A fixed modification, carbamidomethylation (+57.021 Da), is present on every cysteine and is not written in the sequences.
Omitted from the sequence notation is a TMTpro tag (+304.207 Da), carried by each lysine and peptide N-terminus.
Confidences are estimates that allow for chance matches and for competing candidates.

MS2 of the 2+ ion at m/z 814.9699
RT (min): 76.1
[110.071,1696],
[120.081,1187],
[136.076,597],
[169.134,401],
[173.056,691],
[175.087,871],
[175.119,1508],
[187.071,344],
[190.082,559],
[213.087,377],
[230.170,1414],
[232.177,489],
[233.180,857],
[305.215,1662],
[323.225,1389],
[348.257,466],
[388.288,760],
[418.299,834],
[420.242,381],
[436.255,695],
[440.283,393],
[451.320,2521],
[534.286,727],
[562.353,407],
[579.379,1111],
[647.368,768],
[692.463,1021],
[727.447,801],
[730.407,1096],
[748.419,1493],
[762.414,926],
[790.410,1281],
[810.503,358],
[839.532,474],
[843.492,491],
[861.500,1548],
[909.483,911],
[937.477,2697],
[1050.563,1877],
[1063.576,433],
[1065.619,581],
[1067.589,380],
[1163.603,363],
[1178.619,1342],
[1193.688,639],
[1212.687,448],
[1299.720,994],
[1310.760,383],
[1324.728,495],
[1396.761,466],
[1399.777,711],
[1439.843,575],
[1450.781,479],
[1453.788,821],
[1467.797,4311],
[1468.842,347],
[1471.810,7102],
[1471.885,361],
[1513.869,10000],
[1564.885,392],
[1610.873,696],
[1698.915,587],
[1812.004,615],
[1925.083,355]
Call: MS[-18.0106]DGLFLQK
Match confidence: toss-up, 45%
Not ruled out: MSD[-18.0106]GLFLQK (toss-up, 40%)
The fragments leave the site open.
Protein match: Isocitrate dehydrogenase [NAD] subunit alpha, mitochondrial (Idh3a, Q99NA5)
Protein positions: 206-214
Species: Rattus norvegicus
Neutral mass: 1627.925 Da
Marked peaks (best match): b6 (937.477) | y1 (451.320) | b7 (1050.563) | intact tag (305.215) | b8 (1178.619) | b5 (790.410) | immonium F (120.081) | y2 (579.379) | y3 (692.463) | a5 (762.414) | a6 (909.483) | b1 (436.255) | y8 (1193.688) | y4 (839.532) | y2-NH3 (562.353)

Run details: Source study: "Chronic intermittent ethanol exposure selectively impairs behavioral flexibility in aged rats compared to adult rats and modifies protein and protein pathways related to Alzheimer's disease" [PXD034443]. Sample species: Rattus norvegicus. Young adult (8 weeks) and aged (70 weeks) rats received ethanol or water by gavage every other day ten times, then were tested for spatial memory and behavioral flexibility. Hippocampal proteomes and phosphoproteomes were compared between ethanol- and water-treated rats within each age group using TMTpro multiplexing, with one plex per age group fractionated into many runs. The protease used was trypsin. Source instrument: Q Exactive HF.